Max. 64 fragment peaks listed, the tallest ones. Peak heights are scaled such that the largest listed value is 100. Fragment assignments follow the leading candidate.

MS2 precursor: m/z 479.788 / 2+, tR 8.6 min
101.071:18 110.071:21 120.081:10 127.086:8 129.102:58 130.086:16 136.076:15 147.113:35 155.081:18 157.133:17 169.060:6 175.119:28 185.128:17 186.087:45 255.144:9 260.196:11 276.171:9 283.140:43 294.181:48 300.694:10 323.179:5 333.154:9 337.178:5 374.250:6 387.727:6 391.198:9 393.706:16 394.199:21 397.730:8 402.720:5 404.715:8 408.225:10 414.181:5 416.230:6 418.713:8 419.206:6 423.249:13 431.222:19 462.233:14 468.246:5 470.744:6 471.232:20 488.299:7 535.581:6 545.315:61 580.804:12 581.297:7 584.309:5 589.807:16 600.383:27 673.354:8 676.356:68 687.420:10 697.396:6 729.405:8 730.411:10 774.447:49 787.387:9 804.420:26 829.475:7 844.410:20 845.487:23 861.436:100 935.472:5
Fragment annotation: 157.133 is a2, 175.119 is y1, 185.128 is b2, 300.694 is y5++, 387.727 is y7++, 423.249 is y8++, 600.383 is y5, 687.420 is y6, 774.447 is y7, 845.487 is y8
First choice: IASSPSKLR
Match confidence: 0.99
PTMs: none
Monoisotopic mass: 957.5607 Da
Intensity explained: 17%
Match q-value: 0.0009
Protein match: Transglutaminase-like domain-containing protein (Amuc_0769, B2UQ69)
Location: 301-309
Species: Akkermansia muciniphila
Precursor neutral mass: 957.561 Da
Stretches of unproven order: P5-L8

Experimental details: The sample comes from Akkermansia muciniphila ATCC BAA-835. The sample: strain: MucT (ATCC BAA-835); material: cells; medium: basal medium; treatment: vehicle control; time: 12 h. Digestion was done with trypsin. The mass spectrometer used was Orbitrap Exploris 480, with HCD as the fragmentation method.